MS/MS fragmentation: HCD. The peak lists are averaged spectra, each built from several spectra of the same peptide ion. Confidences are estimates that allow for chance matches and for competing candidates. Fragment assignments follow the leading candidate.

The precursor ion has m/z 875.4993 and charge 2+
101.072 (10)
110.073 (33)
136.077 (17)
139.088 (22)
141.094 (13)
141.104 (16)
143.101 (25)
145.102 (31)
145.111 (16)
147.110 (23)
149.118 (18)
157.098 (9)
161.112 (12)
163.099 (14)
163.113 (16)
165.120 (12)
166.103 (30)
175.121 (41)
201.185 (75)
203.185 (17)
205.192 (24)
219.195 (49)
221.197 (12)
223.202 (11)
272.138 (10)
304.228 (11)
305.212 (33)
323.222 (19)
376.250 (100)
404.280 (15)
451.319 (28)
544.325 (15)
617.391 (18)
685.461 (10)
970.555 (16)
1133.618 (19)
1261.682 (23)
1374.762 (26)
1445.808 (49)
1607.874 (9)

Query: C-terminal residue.
It is arginine (R).

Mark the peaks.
[(175.121, "y1"), (544.325, "y5"), (970.555, "y9"), (1133.618, "y10"), (1261.682, "y11"), (1374.762, "y12"), (376.250, "b1"), (617.391, "b3"), (272.138, "y2-NH3"), (101.072, "imm Q"), (136.077, "imm Y"), (305.212, "cleaved tag")]

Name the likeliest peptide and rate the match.
(itraq8)-AIQYNQAIAALNR - 0.99